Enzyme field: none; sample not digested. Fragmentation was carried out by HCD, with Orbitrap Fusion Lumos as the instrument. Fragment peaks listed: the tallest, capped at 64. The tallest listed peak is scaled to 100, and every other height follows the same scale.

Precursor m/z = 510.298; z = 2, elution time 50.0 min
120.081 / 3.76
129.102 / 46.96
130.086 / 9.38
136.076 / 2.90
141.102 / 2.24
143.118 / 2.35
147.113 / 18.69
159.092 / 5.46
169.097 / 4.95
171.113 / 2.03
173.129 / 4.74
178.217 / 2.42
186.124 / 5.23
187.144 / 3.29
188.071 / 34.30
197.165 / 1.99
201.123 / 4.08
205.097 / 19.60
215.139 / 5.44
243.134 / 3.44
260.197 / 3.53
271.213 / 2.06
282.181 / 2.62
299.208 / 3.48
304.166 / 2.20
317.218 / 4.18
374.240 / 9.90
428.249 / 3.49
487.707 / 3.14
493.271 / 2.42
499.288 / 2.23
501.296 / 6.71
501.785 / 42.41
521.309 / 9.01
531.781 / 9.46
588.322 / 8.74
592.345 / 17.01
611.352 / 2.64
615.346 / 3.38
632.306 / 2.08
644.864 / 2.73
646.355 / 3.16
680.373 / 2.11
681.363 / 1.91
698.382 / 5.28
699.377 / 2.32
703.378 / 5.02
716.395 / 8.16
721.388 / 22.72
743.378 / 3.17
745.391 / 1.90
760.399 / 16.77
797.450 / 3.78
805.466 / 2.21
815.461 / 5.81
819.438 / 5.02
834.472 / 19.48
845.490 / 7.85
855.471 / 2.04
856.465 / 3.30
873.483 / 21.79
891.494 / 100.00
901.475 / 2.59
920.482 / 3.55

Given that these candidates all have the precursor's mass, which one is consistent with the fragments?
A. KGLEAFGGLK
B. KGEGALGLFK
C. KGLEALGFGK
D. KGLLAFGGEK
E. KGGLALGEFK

A: KGLEAFGGLK.

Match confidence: near certain, 99%
Peak identities: [(120.081, "F immonium"), (129.102, "y1-H2O"), (130.086, "y1-NH3"), (143.118, "int. GL-CO"), (147.113, "y1"), (169.097, "b2-NH3"), (171.113, "int. GL"), (186.124, "b2"), (205.097, "int. FG"), (215.139, "int. LE-CO"), (243.134, "int. LE"), (260.197, "y2"), (271.213, "a3"), (282.181, "b3-NH3"), (299.208, "b3"), (317.218, "y3"), (374.240, "y4"), (428.249, "b4"), (499.288, "b5"), (501.296, "parent-H2O(2+)"), (501.785, "parent-NH3(2+)"), (521.309, "y5"), (592.345, "y6"), (646.355, "b6"), (703.378, "b7"), (721.388, "y7"), (743.378, "b8-NH3"), (760.399, "b8"), (834.472, "y8"), (845.490, "a9"), (855.471, "b9-H2O"), (873.483, "b9"), (891.494, "y9")]